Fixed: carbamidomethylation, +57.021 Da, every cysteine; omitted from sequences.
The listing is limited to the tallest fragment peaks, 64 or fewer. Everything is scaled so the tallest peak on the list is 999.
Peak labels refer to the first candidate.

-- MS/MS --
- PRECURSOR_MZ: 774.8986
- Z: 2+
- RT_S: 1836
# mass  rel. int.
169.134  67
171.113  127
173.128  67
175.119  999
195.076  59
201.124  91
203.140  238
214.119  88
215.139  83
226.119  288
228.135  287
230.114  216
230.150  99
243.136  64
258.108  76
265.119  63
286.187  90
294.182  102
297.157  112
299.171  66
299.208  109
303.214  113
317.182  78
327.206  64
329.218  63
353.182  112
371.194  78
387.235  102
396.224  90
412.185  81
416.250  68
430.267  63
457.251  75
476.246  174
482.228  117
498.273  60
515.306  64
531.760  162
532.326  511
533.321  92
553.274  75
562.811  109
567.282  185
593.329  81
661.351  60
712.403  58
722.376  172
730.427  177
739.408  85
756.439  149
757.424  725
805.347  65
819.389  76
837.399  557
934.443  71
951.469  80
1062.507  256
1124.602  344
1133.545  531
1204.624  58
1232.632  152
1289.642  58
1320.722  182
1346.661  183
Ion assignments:
| m/z | ion |
|---|---|
| 203.140 | y2 |
| 317.182 | y4 |
| 416.250 | y5 |
| 712.403 | y8 |
| 230.150 | b2 |
| 329.218 | b3 |
| 430.267 | b4 |
| 593.329 | b5 |
| 722.376 | b6 |
| 837.399 | b7 |
| 934.443 | b8 |
| 1062.507 | b9 |
| 531.760 | b9^2+ |
| 1133.545 | b10 |
| 567.282 | b10^2+ |
| 1232.632 | b11 |
| 1289.642 | b12 |
| 1346.661 | b13 |
| 299.171 | y4-H2O |
| 819.389 | b7-H2O |
| 1204.624 | a11 |
| 214.119 | int(VGG) |
| 228.135 | int(AVG) |
| 297.157 | int(PQA) |
| 396.224 | int(PQAV) |
| 412.185 | int(DPQA) |
Best hit: KTVTYEDPQAVGGLA, probability 99%
Formula: C68H109N17O24
Matched intensity: 39%
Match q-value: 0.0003
Organism: Homo sapiens
Specificity: one end was not made by the enzyme
Residues whose order the peaks leave open: K1-T2, L14-A15

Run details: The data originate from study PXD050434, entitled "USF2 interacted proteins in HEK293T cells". This one is from Homo sapiens. Cleaved with trypsin. Run on Orbitrap Exploris 240, fragmented with HCD.